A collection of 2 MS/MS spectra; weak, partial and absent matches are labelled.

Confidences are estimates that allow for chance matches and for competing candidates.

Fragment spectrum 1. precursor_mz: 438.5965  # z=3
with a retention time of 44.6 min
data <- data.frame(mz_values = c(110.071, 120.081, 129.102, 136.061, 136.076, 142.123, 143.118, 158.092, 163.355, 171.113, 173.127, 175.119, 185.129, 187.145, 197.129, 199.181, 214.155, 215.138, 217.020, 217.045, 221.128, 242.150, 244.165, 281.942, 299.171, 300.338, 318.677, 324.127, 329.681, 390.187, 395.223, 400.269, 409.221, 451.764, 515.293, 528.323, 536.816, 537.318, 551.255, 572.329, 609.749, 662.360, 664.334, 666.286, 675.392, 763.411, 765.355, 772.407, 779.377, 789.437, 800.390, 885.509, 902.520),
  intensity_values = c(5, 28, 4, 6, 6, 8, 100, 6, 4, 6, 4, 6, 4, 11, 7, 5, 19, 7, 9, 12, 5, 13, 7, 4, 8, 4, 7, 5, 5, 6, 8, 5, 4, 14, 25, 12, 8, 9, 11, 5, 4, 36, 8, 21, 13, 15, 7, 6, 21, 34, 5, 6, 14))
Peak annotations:
120.081 → imm(F)
129.102 → y_1-H2O
143.118 → a_1
171.113 → b_1
214.155 → a_2
242.150 → b_2
244.165 → y_2
299.171 → b_3
395.223 → y_6++
400.269 → y_3
451.764 → y_7++
528.323 → y_4
536.816 → y_9++
537.318 → y_9++ isotope
572.329 → y_10++
675.392 → y_5
772.407 → y_6-NH3
789.437 → y_6
902.520 → y_7
Proposed sequence: [Carbamidomethyl]-LAGIINFQRPK
Assignment confidence: 0.80

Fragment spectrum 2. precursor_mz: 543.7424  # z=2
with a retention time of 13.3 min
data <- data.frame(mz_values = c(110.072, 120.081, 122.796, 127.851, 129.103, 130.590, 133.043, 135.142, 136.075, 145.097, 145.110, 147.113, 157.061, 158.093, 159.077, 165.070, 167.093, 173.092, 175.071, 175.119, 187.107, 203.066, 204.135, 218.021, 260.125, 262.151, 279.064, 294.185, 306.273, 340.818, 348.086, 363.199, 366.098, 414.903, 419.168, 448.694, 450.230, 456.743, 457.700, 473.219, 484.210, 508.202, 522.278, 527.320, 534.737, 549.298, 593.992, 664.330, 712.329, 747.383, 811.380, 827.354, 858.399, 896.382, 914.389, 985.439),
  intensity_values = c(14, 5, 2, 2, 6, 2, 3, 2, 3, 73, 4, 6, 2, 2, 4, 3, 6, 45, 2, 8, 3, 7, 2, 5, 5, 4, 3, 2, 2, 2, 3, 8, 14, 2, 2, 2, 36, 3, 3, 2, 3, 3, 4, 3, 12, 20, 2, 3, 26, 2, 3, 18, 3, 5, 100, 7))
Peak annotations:
145.097 → a_2
158.093 → y_1-NH3
159.077 → AS internal
173.092 → b_2
175.071 → SD-CO internal
175.119 → y_1
187.107 → VS internal
203.066 → SD internal
260.125 → b_3
262.151 → y_2
279.064 → DM[Dioxidation] internal
348.086 → SDM[Dioxidation]-H2O internal
363.199 → y_3
366.098 → SDM[Dioxidation] internal
448.694 → y_8-H2O++
450.230 → y_4
457.700 → y_8++
484.210 → y_9-H2O++
534.737 → p-H2O++
549.298 → y_5
712.329 → y_6
827.354 → y_7
896.382 → y_8-H2O
914.389 → y_8
Proposed sequence: TASDM[Dioxidation]VSTSR
Assignment confidence: 0.90

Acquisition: The sample is from Homo sapiens. Enzyme: trypsin. Fragment spectra were generated by HCD and measured on Q Exactive.